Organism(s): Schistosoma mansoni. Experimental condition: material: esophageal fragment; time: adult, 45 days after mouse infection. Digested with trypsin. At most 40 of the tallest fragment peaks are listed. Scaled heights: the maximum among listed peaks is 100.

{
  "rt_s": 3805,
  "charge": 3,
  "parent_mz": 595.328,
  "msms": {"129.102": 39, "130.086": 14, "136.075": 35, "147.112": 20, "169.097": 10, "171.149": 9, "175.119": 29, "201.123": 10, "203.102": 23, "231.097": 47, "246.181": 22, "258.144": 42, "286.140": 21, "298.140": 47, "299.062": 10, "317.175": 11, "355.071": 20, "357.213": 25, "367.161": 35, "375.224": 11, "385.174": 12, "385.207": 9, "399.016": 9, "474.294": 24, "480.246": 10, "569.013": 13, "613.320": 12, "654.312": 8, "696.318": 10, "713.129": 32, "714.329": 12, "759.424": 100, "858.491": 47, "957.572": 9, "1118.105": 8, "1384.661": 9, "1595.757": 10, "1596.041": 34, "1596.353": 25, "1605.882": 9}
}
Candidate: TEVPAESIVVGDIVEVK
Match confidence: 99%
Other contenders: none close
Theoretical neutral mass: 1782.9615 Da
Cleavages seen: 9 of 16
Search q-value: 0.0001
Protein: Sodium/potassium-transporting ATPase subunit alpha (G4VGA5)
Position in protein: 172-188
Protein's organism: Schistosoma mansoni
Neutral mass: 1782.962 Da
Order taken from the database: T1-E2, V3-S7, G11-I13
Identified fragments:
147.112: y1
246.181: y2
375.224: y3
474.294: y4
759.424: y7
858.491: y8
957.572: y9
231.097: b2
714.329: b7
129.102: y1-18
130.086: y1-17
357.213: y3-18
480.246: b5-18
696.318: b7-18
203.102: a2
169.097: int(PA)
201.123: int(SI)
286.140: int(GDI)
298.140: int(PAE)
385.174: int(PAES)
385.207: int(VGDI)